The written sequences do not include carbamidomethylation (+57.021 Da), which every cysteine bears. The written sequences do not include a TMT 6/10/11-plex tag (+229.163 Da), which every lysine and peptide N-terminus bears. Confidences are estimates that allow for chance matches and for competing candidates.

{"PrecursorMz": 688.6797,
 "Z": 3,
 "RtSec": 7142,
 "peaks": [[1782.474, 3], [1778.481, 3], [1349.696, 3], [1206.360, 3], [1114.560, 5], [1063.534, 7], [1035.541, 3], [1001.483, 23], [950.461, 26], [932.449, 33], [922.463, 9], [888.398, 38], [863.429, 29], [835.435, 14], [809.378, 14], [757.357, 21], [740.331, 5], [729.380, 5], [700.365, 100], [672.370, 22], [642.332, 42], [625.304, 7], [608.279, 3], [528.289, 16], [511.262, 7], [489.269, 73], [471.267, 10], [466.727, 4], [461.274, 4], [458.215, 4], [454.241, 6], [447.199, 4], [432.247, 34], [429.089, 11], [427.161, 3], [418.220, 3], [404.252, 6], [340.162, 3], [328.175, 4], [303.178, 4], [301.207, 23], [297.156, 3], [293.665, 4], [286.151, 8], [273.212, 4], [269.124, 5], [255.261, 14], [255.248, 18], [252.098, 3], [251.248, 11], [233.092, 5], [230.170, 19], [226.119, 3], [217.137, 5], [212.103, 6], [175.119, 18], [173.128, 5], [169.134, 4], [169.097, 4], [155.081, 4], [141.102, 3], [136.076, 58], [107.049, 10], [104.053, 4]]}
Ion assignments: 104.05: imm M, 136.08: imm Y, 141.10: int. PA-CO, 155.08: int. GP, 169.10: int. PA, 175.12: y1, 212.10: int. PN, 226.12: int. GPA, 230.17: whole tag, 269.12: int. GPN, 273.21: a1, 286.15: y2-NH3, 297.16: int. PAQ, 301.21: b1, 303.18: y2, 340.16: int. NGPA, 404.25: a2, 432.25: b2, 454.24: y4-NH3, 461.27: a3, 471.27: y4, 489.27: b3, 511.26: y5-NH3, 528.29: y5, 625.30: y6-NH3, 642.33: y6, 672.37: a5, 700.37: b5, 740.33: y7-NH3, 757.36: y7, 835.44: a6, 863.43: b6, 888.40: y8, 922.46: a7, 932.45: b7-H2O, 950.46: b7, 1001.48: y9, 1114.56: y10
Leading candidate: AMGPNYSIIMDNGPAQR
Certainty: almost certain, 99%
Molecular formula: C85[13C]4H143N24[15N]O27S2; Calculated mass: 2063.0131 Da; Precursor mass error: +2.0 ppm; Protein match: Zgc:152830 (A0A3Q2CDE8); Protein positions: 386-402; Organism: Cyprinodon variegatus; Precursor neutral mass: 2063.017 Da

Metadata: In terms of species, the sample is from Cyprinodon variegatus. Protein digestion was performed with trypsin. Measurements were performed with LTQ Orbitrap Elite as the instrument.